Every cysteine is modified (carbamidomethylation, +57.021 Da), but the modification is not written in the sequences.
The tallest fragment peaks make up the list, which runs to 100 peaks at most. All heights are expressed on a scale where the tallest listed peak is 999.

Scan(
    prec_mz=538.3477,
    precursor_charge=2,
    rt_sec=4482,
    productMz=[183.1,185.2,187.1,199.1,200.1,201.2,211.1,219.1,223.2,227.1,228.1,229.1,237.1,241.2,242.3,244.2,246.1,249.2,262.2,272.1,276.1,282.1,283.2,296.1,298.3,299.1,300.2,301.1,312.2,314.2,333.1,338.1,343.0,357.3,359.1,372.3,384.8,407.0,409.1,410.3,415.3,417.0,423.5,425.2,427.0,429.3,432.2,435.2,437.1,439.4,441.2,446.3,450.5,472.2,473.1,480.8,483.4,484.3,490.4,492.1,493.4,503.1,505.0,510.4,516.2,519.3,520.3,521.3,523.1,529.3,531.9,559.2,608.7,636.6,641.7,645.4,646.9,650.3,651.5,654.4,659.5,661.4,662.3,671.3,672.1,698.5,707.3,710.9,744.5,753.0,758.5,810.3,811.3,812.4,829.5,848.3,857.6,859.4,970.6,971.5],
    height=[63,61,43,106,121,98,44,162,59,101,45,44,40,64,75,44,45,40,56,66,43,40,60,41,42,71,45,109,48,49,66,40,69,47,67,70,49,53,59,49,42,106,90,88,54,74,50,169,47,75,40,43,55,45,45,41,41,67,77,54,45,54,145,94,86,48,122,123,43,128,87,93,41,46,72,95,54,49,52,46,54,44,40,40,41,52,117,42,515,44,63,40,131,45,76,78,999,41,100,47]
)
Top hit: VVVHPLVLLS [very strong, 99%]
Mods: none; Chemical formula: C52H90N12O12; Monoisotopic mass: 1074.6801 Da; Mass error: +0.7 ppm; Explained intensity: 30%; Backbone bonds with an ion: 7 of 9; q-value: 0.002; Neutral mass: 1074.681 Da; Cleavage: one end was not made by the enzyme; Residues whose order the peaks leave open: P5-L6
Explained peaks: b8 = 857.6, b7 = 744.5, b4 = 435.2, y2 = 219.1, precursor-H2O^2 = 529.3, b2 = 199.1, b9 = 970.6, b6 = 645.4, b9 M+1 = 971.5, b3 = 298.3

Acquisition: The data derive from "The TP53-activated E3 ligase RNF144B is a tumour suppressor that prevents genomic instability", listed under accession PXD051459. Sample source (organism): Mus musculus. Experimental condition: material: oncogene-expressing (E1A, HRas G12V) mouse embryonic fibroblasts; genotype: Rnf144b knockdown (shRNA); medium: DMEM with 10% FBS. Proteins were cut into peptides with trypsin. MS2 spectra: HCD, acquired on Orbitrap Eclipse. Expect fragment mass errors of up to 0.5 m/z.